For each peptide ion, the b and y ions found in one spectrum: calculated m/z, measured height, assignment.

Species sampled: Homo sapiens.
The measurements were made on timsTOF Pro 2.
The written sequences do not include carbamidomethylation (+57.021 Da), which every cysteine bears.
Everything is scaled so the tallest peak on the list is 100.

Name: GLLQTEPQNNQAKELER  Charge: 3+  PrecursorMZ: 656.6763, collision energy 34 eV
- mz 284.197 abund 95 (b3)
- mz 546.288 abund 52 (y4)
- mz 551.286 abund 100 (y9 2+)
- mz 663.842 abund 98 (y11 2+)
- mz 728.363 abund 83 (y12 2+)
- mz 778.887 abund 95 (y13 2+)
- mz 842.916 abund 47 (y14 2+)
- mz 873.479 abund 48 (y7)
- mz 899.458 abund 79 (y15 2+)
- mz 1101.565 abund 33 (y9)
- mz 1326.676 abund 80 (y11)

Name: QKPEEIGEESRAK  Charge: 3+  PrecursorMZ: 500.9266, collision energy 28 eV
- mz 483.256 abund 100 (b4)
- mz 622.810 abund 91 (y11 2+)
- mz 719.368 abund 57 (y6)
- mz 725.383 abund 36 (b6)
- mz 776.390 abund 55 (y7)
- mz 782.404 abund 43 (b7)

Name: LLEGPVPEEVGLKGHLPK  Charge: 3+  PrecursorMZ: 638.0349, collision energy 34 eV
- mz 227.175 abund 74 (b2)
- mz 244.166 abund 15 (y2)
- mz 356.218 abund 45 (b3)
- mz 413.239 abund 22 (b4)
- mz 494.309 abund 32 (y4)
- mz 539.324 abund 35 (y10 2+)
- mz 603.846 abund 42 (y11 2+)
- mz 609.361 abund 28 (b6)
- mz 652.372 abund 100 (y12 2+)
- mz 679.425 abund 39 (y6)
- mz 701.906 abund 21 (y13 2+)
- mz 750.433 abund 46 (y14 2+)
- mz 778.943 abund 28 (y15 2+)
- mz 792.509 abund 22 (y7)
- mz 834.970 abund 24 (b16 2+)
- mz 835.456 abund 28 (b8)
- mz 843.465 abund 31 (y16 2+)
- mz 849.531 abund 17 (y8)
- mz 883.496 abund 14 (b17 2+)
- mz 900.007 abund 14 (y17 2+)
- mz 948.599 abund 31 (y9)
- mz 964.499 abund 16 (b9)
- mz 1077.641 abund 19 (y10)
- mz 1206.684 abund 15 (y11)
- mz 1303.737 abund 29 (y12)
- mz 1499.858 abund 4 (y14)
- mz 1555.848 abund 16 (b15)

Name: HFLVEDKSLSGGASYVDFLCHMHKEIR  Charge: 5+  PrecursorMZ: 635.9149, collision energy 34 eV
- mz 398.219 abund 85 (b3)
- mz 417.246 abund 91 (y3)
- mz 475.753 abund 45 (y7 2+)
- mz 497.287 abund 48 (b4)
- mz 545.341 abund 45 (y4)
- mz 555.768 abund 88 (y8 2+)
- mz 612.310 abund 100 (y9 2+)
- mz 626.330 abund 45 (b5)
- mz 635.825 abund 65 (b12 2+)
- mz 671.344 abund 91 (b13 2+)
- mz 682.399 abund 62 (y5)
- mz 685.845 abund 50 (y10 2+)
- mz 714.859 abund 55 (b14 2+)
- mz 741.357 abund 29 (b6)
- mz 743.358 abund 64 (y11 2+)
- mz 792.892 abund 69 (y12 2+)
- mz 813.440 abund 28 (y6)
- mz 869.452 abund 27 (b7)
- mz 874.424 abund 74 (y13 2+)
- mz 950.499 abund 40 (y7)
- mz 1069.568 abund 40 (b9)
- mz 1110.530 abund 39 (y8)
- mz 1110.538 abund 29 (y19 2+)
- mz 1485.709 abund 98 (y11)

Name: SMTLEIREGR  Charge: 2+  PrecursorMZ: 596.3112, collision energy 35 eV
- mz 320.127 abund 35 (b3)
- mz 433.212 abund 28 (b4)
- mz 630.368 abund 31 (y5)
- mz 759.411 abund 100 (y6)
- mz 872.495 abund 25 (y7)
- mz 960.482 abund 27 (b8)

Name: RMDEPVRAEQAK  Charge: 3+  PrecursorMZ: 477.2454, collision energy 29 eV
- mz 403.176 abund 72 (b3)
- mz 442.724 abund 88 (b7 2+)
- mz 478.243 abund 64 (b8 2+)
- mz 532.218 abund 50 (b4)
- mz 546.288 abund 100 (y5)
- mz 606.793 abund 99 (b10 2+)
- mz 642.312 abund 75 (b11 2+)
- mz 898.510 abund 7 (y8)

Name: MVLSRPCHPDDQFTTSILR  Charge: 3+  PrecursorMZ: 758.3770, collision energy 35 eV
- mz 488.319 abund 38 (y4)
- mz 491.241 abund 41 (b8 2+)
- mz 587.333 abund 77 (b5)
- mz 589.367 abund 85 (y5)
- mz 597.281 abund 91 (b10 2+)
- mz 646.828 abund 70 (y11 2+)
- mz 654.795 abund 60 (b11 2+)
- mz 690.414 abund 56 (y6)
- mz 718.824 abund 40 (b12 2+)
- mz 837.483 abund 18 (y7)
- mz 842.882 abund 100 (b14 2+)
- mz 843.899 abund 77 (y14 2+)
- mz 965.465 abund 52 (y16 2+)
- mz 965.541 abund 48 (y8)
- mz 981.476 abund 27 (b8)
- mz 1022.007 abund 77 (y17 2+)
- mz 1050.006 abund 69 (b18 2+)
- mz 1080.568 abund 35 (y9)
- mz 1195.595 abund 31 (y10)
- mz 1292.648 abund 37 (y11)
- mz 1308.582 abund 19 (b11)

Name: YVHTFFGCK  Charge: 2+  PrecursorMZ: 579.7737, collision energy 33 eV
- mz 307.143 abund 97 (y2)
- mz 364.165 abund 48 (y3)
- mz 400.198 abund 62 (b3)
- mz 501.246 abund 97 (b4)
- mz 511.233 abund 60 (y4)
- mz 648.314 abund 71 (b5)
- mz 658.302 abund 60 (y5)
- mz 759.349 abund 100 (y6)
- mz 852.404 abund 57 (b7)
- mz 896.408 abund 83 (y7)

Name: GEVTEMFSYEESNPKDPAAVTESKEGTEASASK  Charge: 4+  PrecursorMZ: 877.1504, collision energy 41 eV
- mz 234.145 abund 76 (y2)
- mz 286.140 abund 44 (b3)
- mz 387.187 abund 66 (b4)
- mz 392.214 abund 56 (y4)
- mz 463.251 abund 23 (y5)
- mz 516.230 abund 46 (b5)
- mz 547.770 abund 81 (y11 2+)
- mz 647.271 abund 44 (b6)
- mz 662.815 abund 75 (y13 2+)
- mz 693.341 abund 79 (y7)
- mz 712.349 abund 100 (y14 2+)
- mz 747.868 abund 78 (y15 2+)
- mz 750.363 abund 32 (y8)
- mz 794.339 abund 33 (b7)
- mz 831.913 abund 76 (y17 2+)
- mz 879.405 abund 83 (y9)
- mz 889.426 abund 53 (y18 2+)
- mz 922.388 abund 23 (b16 2+)
- mz 1002.000 abund 91 (y20 2+)
- mz 1007.500 abund 49 (y10)
- mz 1094.532 abund 33 (y11)
- mz 1167.059 abund 8 (y23 2+)
- mz 1324.623 abund 20 (y13)
- mz 1356.628 abund 53 (y26 2+)
- mz 1600.647 abund 8 (b14)
- mz 1662.818 abund 39 (y17)

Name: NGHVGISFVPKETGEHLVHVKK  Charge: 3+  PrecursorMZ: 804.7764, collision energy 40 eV
- mz 309.131 abund 100 (b3)
- mz 408.199 abund 60 (b4)
- mz 610.404 abund 78 (y5)
- mz 911.473 abund 93 (b9)
- mz 1003.065 abund 48 (y18 2+)
- mz 1052.599 abund 74 (y19 2+)
- mz 1276.701 abund 19 (y11)
- mz 1366.711 abund 27 (b13)

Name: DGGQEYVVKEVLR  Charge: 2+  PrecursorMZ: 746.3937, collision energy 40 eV
- mz 358.136 abund 81 (b4)
- mz 487.178 abund 58 (b5)
- mz 516.314 abund 92 (y4)
- mz 644.409 abund 80 (y5)
- mz 650.242 abund 23 (b6)
- mz 743.477 abund 96 (y6)
- mz 749.310 abund 90 (b7)
- mz 842.546 abund 53 (y7)
- mz 848.378 abund 75 (b8)
- mz 1005.609 abund 100 (y8)
- mz 1134.652 abund 63 (y9)
- mz 1262.710 abund 59 (y10)